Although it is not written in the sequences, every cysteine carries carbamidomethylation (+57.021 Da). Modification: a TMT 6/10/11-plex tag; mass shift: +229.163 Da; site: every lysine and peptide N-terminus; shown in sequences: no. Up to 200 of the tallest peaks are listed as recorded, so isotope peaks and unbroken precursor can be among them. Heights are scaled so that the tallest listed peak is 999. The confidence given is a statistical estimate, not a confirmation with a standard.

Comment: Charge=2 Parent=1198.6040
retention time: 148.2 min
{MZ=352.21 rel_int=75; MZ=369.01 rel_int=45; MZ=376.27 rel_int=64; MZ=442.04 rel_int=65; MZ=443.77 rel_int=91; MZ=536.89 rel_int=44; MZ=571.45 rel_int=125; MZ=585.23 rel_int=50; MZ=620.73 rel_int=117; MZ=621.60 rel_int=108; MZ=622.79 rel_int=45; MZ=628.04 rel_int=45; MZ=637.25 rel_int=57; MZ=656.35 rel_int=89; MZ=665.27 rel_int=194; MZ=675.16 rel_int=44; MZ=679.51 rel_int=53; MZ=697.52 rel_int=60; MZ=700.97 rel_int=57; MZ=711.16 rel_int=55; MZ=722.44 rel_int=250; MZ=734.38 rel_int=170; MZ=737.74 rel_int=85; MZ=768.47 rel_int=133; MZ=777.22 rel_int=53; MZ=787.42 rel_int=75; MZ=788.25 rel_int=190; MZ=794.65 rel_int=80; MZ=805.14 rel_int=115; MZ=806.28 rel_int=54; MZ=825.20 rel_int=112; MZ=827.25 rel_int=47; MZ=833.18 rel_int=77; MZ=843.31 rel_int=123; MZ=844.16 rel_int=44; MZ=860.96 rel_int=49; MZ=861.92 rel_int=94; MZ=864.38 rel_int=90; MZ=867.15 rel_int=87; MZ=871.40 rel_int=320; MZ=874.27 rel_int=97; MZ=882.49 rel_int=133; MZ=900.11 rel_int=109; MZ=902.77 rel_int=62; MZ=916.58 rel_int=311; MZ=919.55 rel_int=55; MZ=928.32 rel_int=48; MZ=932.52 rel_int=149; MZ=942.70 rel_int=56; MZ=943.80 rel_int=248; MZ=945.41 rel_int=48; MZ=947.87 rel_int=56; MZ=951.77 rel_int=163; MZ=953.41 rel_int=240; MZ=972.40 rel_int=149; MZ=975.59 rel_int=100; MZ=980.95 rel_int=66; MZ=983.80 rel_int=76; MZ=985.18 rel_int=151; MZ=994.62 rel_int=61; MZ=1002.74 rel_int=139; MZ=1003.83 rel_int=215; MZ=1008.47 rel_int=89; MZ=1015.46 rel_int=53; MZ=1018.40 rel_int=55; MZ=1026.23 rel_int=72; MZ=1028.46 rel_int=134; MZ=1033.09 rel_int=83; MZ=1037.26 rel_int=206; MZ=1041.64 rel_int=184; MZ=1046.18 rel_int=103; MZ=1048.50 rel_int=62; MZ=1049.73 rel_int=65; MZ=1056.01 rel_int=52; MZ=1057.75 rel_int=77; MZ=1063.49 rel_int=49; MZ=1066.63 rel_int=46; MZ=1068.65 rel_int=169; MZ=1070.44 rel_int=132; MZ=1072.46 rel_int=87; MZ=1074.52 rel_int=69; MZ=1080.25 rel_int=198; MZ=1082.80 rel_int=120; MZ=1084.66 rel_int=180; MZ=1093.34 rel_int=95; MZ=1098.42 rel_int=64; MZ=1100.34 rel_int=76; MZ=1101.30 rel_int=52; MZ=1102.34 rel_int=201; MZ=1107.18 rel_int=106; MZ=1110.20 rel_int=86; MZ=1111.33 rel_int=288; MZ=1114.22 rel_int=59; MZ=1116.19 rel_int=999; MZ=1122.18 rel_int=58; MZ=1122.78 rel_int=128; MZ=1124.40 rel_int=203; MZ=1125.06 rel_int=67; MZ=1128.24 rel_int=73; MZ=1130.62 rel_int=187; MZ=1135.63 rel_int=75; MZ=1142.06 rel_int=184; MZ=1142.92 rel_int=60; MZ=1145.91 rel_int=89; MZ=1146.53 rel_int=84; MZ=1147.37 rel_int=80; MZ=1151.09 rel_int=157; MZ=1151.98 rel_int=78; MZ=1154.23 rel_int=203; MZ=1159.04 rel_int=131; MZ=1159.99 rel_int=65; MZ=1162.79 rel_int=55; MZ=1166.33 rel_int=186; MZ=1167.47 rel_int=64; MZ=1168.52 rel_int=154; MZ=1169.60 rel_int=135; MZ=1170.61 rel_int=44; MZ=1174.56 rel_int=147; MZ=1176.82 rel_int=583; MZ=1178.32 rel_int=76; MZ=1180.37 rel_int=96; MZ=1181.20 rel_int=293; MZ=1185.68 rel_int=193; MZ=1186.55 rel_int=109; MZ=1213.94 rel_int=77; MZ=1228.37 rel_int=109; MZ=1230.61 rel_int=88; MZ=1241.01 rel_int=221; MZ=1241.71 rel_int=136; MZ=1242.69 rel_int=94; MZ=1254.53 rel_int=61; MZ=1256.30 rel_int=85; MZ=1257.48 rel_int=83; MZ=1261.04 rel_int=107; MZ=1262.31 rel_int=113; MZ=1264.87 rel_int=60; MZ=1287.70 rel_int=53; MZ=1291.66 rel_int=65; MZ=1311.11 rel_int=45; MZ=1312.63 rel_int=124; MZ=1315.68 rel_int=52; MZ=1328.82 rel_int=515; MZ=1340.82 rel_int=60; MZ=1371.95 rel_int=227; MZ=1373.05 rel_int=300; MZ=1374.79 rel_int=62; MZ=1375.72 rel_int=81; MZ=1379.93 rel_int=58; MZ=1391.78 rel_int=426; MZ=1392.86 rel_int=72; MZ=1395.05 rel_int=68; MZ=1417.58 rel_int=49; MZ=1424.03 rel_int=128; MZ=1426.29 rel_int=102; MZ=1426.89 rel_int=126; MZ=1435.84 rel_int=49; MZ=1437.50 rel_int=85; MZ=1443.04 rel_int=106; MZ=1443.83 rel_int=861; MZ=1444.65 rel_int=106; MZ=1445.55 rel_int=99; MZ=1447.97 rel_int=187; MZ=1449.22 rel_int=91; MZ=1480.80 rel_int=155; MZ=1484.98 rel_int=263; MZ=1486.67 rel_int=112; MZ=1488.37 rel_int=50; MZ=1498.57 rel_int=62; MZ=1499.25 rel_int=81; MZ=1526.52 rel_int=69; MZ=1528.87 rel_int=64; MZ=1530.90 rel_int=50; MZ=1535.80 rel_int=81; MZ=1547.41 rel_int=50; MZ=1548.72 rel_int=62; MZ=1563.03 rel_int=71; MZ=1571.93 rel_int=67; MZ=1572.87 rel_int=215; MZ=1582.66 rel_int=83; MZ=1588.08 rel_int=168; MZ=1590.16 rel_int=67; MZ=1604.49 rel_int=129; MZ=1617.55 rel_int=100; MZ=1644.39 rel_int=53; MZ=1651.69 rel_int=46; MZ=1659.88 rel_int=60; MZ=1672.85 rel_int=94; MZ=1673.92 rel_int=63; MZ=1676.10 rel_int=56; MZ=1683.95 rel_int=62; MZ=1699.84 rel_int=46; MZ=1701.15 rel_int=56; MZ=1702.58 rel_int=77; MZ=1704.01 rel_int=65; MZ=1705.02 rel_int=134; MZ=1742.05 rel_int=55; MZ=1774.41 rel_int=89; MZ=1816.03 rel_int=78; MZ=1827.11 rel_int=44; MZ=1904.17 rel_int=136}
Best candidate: KEEAPAEDDGGALGGLFDF (0.98)
PTMs: only the fixed ones; Molecular formula: C101[13C]8H164N22[15N]2O36; Precursor error: -0.6 ppm; Matched intensity: 19%; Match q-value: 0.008; Residues whose order the peaks leave open: K1-A4, P5-A6, E7-D8, G10-A12, G14-D18
Identified fragments:
y7	768.47
b13^2	871.40
b4	916.58
y10	953.41
b6-H2O	1066.63
y11	1068.65
b6	1084.66
b18^2	1116.19
a7	1185.68
y13	1312.63
b8	1328.82
b9	1443.83
b9+i	1444.65
y15	1480.80
b13	1742.05

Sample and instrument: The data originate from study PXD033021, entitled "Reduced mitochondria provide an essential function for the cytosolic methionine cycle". Taxonomy: Paratrimastix pyriformis. The sample: material: cells; tmt channels: differential centrifugation subcellular fractions (LOPIT). Digestion enzyme: trypsin. Data were collected with CID fragmentation on Orbitrap Fusion. The fragment scans are low resolution (about ±0.5 m/z).